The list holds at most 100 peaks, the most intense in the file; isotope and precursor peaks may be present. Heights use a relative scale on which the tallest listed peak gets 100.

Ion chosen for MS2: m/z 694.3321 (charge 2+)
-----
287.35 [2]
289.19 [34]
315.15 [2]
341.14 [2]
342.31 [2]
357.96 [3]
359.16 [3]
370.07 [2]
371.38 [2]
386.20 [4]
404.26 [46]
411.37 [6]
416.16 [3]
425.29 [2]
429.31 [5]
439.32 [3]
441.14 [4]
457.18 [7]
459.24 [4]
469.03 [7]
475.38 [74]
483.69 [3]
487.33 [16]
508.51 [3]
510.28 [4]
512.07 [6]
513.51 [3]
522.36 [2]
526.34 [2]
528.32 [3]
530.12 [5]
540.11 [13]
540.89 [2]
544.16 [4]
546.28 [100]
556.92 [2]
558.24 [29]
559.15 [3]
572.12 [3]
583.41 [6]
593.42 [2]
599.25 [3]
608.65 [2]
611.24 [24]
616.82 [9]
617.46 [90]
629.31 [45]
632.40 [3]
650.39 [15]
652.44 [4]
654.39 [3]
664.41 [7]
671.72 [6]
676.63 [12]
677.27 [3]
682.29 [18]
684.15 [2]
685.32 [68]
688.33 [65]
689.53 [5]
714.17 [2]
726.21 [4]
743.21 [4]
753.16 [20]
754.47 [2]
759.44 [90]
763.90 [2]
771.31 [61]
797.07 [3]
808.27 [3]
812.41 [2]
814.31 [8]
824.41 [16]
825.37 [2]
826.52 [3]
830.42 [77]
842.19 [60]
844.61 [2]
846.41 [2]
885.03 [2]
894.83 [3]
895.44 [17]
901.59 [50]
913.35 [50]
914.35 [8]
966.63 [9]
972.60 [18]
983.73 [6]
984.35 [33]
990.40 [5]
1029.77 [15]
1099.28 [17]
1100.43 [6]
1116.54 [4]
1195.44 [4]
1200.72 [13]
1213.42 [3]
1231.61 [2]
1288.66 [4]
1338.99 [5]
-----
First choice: VGDSGAAAAAAAADGGR, 0.99
Mods: none; Error: +0.6 ppm; Protein match: Major ampullate spidroin 3B variant 3 (MaSp3B3, A0A8X6WIM3); Taxon: Trichonephila clavipes; Residues whose order the peaks leave open: G15-R17
Peak assignments: 289.19 [y3]; 341.14 [b4-H2O]; 359.16 [b4]; 386.20 [y4-H2O]; 404.26 [y4]; 416.16 [b5]; 459.24 [a6]; 475.38 [y5]; 487.33 [b6]; 528.32 [y6-H2O]; 540.11 [b7-H2O]; 546.28 [y6]; 558.24 [b7]; 559.15 [b7 isotope]; 599.25 [y7-H2O]; 611.24 [b8-H2O]; 617.46 [y7]; 629.31 [b8]; 682.29 [b9-H2O]; 685.32 [prec-H2O++]; 688.33 [y8]; 759.44 [y9]; 771.31 [b10]; 812.41 [y10-H2O]; 824.41 [b11-H2O]; 825.37 [b11-H2O isotope]; 830.42 [y10]; 842.19 [b11]; 895.44 [b12-H2O]; 901.59 [y11]; 913.35 [b12]; 914.35 [b12 isotope]; 966.63 [b13-H2O]; 972.60 [y12]; 984.35 [b13]; 1029.77 [y13]; 1099.28 [b14]; 1100.43 [b14 isotope]; 1116.54 [y14]; 1231.61 [y15]; 1288.66 [y16]

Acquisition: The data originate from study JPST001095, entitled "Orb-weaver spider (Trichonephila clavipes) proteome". The sample was taken from Trichonephila clavipes. Experimental condition: material: dragline silk. The peptides come from proteins digested with trypsin. MS used: LTQ Orbitrap. Fragment m/z values are accurate only to about 0.5.